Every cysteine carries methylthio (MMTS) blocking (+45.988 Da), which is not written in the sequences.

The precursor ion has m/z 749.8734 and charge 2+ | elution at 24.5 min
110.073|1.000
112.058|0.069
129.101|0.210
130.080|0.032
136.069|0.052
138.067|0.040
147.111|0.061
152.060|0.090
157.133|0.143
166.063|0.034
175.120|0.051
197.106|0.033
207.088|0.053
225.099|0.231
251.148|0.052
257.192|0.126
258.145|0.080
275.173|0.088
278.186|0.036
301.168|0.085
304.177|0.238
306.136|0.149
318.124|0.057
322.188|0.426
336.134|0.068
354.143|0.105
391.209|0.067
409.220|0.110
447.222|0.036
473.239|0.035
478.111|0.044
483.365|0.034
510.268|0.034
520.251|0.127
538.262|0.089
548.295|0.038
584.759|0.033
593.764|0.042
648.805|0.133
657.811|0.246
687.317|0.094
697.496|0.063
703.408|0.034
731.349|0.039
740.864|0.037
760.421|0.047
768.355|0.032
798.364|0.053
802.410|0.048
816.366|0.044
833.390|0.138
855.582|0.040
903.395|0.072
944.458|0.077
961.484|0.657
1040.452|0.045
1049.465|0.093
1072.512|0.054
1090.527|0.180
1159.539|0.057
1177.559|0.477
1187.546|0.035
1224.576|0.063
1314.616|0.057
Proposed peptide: AIHSEPNFRGDQK
How sure: very strong, 99%
Competing matches: none close
Modifications: none; Molecular formula: C64H99N21O21; Theoretical neutral mass: 1497.7324 Da; Precursor error: -0.1 ppm; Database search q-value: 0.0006; Measured neutral mass: 1497.732 Da
What each peak is:
147.111  y1+
275.173  y2+
447.222  y4+
961.484  y8+
1090.527  y9+
1177.559  y10+
1314.616  y11+
657.811  y11++
322.188  b3+
409.220  b4+
538.262  b5+
1224.576  b11+
129.101  y1-H2O+
258.145  y2-NH3+
944.458  y8-NH3+
1072.512  y9-H2O+
1159.539  y10-H2O+
648.805  y11-H2O++
304.177  b3-H2O+
391.209  b4-H2O+
520.251  b5-H2O+
731.349  b7-H2O+
157.133  a2+
510.268  a5+
740.864  p-H2O++
207.088  int HS-H2O
225.099  int HS
251.148  int IH
354.143  int HSE
687.317  int PNFRGD
110.073  immonium H

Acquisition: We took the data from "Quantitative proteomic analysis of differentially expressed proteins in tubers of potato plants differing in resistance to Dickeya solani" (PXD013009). Sample from Solanum tuberosum. Sample details: material: tuber tissue. Proteins were proteolysed with trypsin. Measurements were performed with Q Exactive as the instrument.